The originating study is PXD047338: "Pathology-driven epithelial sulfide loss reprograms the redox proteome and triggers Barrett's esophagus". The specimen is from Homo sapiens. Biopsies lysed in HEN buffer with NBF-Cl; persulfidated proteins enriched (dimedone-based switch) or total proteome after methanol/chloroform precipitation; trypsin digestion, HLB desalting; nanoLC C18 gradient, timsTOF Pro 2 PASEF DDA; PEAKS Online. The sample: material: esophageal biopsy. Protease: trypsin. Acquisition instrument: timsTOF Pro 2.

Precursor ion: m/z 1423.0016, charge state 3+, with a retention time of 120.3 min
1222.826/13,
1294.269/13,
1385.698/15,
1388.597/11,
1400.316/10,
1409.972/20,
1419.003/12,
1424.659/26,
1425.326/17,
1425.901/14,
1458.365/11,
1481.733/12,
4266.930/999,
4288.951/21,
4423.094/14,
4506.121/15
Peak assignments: -
Top hit: EM[Oxidation]DSDIETM[Oxidation]QQTIEDLEVASDPLYVPDPDPTKFPVNR, 60%
Observed mass: 4265.983 Da